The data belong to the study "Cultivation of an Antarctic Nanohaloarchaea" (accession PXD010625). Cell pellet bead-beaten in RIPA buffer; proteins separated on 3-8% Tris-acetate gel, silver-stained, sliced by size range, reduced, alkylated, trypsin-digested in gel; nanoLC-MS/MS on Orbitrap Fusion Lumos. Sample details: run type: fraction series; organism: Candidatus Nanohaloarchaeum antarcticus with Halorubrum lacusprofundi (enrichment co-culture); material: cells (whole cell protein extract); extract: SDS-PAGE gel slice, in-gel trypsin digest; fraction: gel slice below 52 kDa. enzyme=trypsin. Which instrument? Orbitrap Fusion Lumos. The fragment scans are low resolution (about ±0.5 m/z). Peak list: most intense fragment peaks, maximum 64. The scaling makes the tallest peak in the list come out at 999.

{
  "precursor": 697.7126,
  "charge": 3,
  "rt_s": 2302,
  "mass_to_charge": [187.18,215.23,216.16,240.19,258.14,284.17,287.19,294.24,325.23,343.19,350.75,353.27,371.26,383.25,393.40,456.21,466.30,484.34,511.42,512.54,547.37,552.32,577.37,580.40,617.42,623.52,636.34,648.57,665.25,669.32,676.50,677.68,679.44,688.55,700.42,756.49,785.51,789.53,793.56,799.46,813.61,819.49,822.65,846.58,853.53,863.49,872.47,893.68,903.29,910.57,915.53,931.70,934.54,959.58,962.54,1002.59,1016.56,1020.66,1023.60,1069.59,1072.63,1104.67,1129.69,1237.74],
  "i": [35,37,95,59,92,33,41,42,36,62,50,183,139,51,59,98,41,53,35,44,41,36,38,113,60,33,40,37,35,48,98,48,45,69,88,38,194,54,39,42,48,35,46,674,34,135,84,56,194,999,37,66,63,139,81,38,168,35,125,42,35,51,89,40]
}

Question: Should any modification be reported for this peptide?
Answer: No, nothing to report.

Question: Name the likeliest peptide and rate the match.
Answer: SGAAPPVPWVLGSSPASAAIAGK
Confidence: secure
Next best: none close

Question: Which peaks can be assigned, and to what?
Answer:
187.18 → y2-NH3+
216.16 → b3+
258.14 → y3-NH3+
287.19 → b4+
371.26 → y4-NH3+
393.40 → y9++
552.32 → a7+
580.40 → b7+
617.42 → y7+
688.55 → y8+
756.49 → y16++
785.51 → y9+
863.49 → b9+
872.47 → y10+
903.29 → y19++
934.54 → a10+
959.58 → y11+
962.54 → b10+
1002.59 → y22++
1016.56 → y12+
1129.69 → y13+